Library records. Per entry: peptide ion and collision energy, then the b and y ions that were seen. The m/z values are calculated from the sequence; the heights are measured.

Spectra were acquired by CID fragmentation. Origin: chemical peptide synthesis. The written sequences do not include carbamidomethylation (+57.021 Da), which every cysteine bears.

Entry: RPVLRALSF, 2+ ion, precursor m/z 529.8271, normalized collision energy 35
166.086 -> I=90 y1, 253.118 -> I=220 y2, 254.161 -> I=40 b2, 311.711 -> I=140 b5++, 347.230 -> I=60 b6++
353.230 -> I=20 b3, 403.772 -> I=120 b7++, 437.239 -> I=20 y4, 447.288 -> I=340 b8++, 451.777 -> I=150 y8++
466.314 -> I=70 b4, 593.341 -> I=20 y5, 622.415 -> I=20 b5, 706.425 -> I=80 y6, 805.493 -> I=100 y7
806.536 -> I=30 b7, 893.568 -> I=30 b8, 902.546 -> I=999 y8

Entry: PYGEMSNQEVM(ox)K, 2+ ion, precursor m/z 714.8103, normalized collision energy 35
261.123 -> I=182 b2, 294.148 -> I=91 y2, 318.145 -> I=114 b3, 393.217 -> I=91 y3, 447.187 -> I=272 b4
522.259 -> I=136 y4, 578.228 -> I=159 b5, 650.318 -> I=91 y5, 665.260 -> I=91 b6, 666.284 -> I=363 y11++
764.361 -> I=159 y6, 779.303 -> I=45 b7, 851.393 -> I=431 y7, 907.361 -> I=68 b8, 982.433 -> I=545 y8
1036.404 -> I=114 b9, 1111.476 -> I=91 y9, 1135.472 -> I=182 b10, 1168.497 -> I=999 y10, 1282.508 -> I=114 b11
1331.561 -> I=91 y11

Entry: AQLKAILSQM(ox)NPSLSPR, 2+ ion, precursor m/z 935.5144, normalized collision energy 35
272.172 -> I=29 y2, 313.187 -> I=29 b3, 359.204 -> I=73 y3, 441.282 -> I=15 b4, 472.288 -> I=29 y4
512.319 -> I=59 b5, 550.810 -> I=15 b10++, 559.320 -> I=44 y5, 625.403 -> I=88 b6, 656.373 -> I=191 y6
679.858 -> I=15 y12++, 699.874 -> I=44 b13++, 738.487 -> I=191 b7, 756.416 -> I=59 b14++, 770.416 -> I=132 y7
779.424 -> I=88 y14++, 799.932 -> I=15 b15++, 825.519 -> I=73 b8, 835.967 -> I=103 y15++, 848.459 -> I=44 b16++
899.996 -> I=176 y16++, 917.451 -> I=999 y8, 953.578 -> I=59 b9, 1045.510 -> I=118 y9, 1100.613 -> I=88 b10
1132.542 -> I=323 y10, 1214.656 -> I=147 b11, 1245.626 -> I=309 y11, 1311.709 -> I=29 b12, 1358.710 -> I=147 y12
1398.741 -> I=29 b13, 1429.747 -> I=162 y13, 1511.825 -> I=132 b14, 1557.842 -> I=29 y14, 1598.857 -> I=88 b15
1695.910 -> I=29 b16

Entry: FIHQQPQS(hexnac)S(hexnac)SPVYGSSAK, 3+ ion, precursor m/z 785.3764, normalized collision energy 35
305.182 -> I=30 y3, 306.653 -> I=10 y6++, 398.219 -> I=40 b3, 404.714 -> I=160 y8++, 440.227 -> I=130 b7++
449.235 -> I=170 y5, 526.277 -> I=80 b4, 593.285 -> I=20 y10++, 612.299 -> I=160 y6, 654.336 -> I=519 b5
730.339 -> I=40 b9++, 738.341 -> I=200 y11++, 751.389 -> I=50 b6, 773.855 -> I=110 b10++, 808.420 -> I=999 y8
850.897 -> I=290 y13++, 879.447 -> I=50 b7, 895.452 -> I=150 y9, 914.926 -> I=20 y14++, 978.955 -> I=80 y15++
1025.474 -> I=40 b15++, 1068.990 -> I=160 b16++, 1169.559 -> I=30 b8, 1185.563 -> I=20 y10